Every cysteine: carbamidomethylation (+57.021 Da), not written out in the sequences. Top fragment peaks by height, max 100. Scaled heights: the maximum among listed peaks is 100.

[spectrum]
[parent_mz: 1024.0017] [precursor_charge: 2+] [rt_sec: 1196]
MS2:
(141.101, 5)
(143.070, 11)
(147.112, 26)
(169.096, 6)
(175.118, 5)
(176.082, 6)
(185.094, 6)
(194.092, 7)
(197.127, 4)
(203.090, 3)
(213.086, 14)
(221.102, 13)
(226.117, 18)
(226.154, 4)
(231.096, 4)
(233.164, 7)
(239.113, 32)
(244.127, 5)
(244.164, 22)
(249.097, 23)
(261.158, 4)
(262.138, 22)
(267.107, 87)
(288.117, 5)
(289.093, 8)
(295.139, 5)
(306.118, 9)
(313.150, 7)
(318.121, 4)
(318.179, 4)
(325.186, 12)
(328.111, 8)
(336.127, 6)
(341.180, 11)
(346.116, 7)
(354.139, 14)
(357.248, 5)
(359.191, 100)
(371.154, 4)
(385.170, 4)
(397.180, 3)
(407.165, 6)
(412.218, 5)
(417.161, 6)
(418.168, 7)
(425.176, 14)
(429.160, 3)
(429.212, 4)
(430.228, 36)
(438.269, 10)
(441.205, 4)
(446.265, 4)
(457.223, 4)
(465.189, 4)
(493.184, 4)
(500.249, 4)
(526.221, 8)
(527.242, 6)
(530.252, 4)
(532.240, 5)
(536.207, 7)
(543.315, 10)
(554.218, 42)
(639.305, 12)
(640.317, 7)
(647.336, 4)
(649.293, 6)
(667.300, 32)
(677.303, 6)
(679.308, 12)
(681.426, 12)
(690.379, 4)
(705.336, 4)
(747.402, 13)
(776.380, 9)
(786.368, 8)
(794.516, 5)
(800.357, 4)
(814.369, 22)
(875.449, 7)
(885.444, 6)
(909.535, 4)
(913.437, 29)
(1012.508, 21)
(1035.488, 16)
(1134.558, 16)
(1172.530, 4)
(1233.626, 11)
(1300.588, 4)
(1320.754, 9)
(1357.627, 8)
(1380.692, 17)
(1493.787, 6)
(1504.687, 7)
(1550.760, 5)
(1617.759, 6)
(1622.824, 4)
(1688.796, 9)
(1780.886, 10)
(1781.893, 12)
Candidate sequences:
1. HESAEIFVVCQGFLAPDK | 0.99
Modifications: only the fixed ones
Molecular formula: C92H139N23O28S
Calculated monoisotopic mass: 2045.9881 Da
Explained intensity: 74%
Cleavages seen: 16 of 17
Organism: Homo sapiens
Precursor neutral mass: 2045.989 Da
Stretches of unproven order: H1-E2
Peak identities:
y1 147.112
y2 262.138
y3 359.191
y4 430.228
y5 543.315
y6 690.379
y7 747.402
y8 875.449
y9 1035.488
y10 1134.558
y11 1233.626
y12 1380.692
y13 1493.787
y14 1622.824
y16 1780.886
b2 267.107
b3 354.139
b4 425.176
b5 554.218
b6 667.300
b7 814.369
b8 913.437
b9 1012.508
b10 1172.530
b11 1300.588
b12 1357.627
b12²⁺ 679.308
b13 1504.687
b14 1617.759
b15 1688.796
y2-H2O 244.127
y3-H2O 341.180
y4-H2O 412.218
b2-H2O 249.097
b3-H2O 336.127
b4-H2O 407.165
b5-H2O 536.207
b6-H2O 649.293
a2 239.113
a4 397.180
a5 526.221
a6 639.305
a8 885.444
AP-CO internal 141.101
AP internal 169.096
PD internal 213.086
IF-CO internal 233.164
IF internal 261.158
ESA internal 288.117
CQ internal 289.093
GFL internal 318.179
CQG internal 346.116
ESAE internal 417.161
CQGF internal 493.184
y16 M+1 1781.893

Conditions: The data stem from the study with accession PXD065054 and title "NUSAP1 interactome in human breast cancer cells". Organism(s): Homo sapiens. Experimental condition: strain: MDA-MB-231; material: cell lysate; genotype: stable Flag-NUSAP1 expression; health: triple-negative breast cancer; treatment: MG132; dose: 10 µM; time: 6 h; extract: anti-Flag immunoprecipitation. The proteins had been digested by trypsin. Instrument: Q Exactive HF, HCD.